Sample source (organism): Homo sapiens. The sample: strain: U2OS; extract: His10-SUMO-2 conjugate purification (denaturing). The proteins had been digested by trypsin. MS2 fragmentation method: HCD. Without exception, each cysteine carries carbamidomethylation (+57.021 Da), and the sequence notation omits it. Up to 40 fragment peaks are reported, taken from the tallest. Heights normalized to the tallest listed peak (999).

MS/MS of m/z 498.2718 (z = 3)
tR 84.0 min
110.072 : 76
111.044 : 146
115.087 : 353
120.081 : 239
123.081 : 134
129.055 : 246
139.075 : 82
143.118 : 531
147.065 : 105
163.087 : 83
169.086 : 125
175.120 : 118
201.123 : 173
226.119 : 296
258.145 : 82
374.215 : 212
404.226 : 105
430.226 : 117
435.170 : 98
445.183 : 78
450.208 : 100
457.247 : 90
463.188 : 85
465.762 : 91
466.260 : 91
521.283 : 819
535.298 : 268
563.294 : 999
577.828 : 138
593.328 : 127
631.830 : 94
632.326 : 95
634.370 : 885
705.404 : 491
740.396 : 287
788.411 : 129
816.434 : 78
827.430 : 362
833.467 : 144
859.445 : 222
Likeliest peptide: [Carbamyl]-RYSIPQAIFAQR (secure)
PTMs: carbamylation on the N-terminus | Formula: C67H105N21O18 | Theoretical neutral mass: 1491.7946 Da | Matched intensity: 62% | Bonds covered: 8 of 11
Fragment annotation: 120.081 imm. F; 175.120 y1; 201.123 internal SI; 226.119 internal PQ; 374.215 y3; 430.226 b7²⁺; 450.208 b3; 457.247 y8-NH3²⁺; 465.762 y8²⁺; 466.260 y8²⁺ 13C; 521.283 y4; 535.298 a4; 563.294 b4; 634.370 y5; 705.404 y6; 788.411 b6; 816.434 y7-NH3; 833.467 y7; 859.445 b7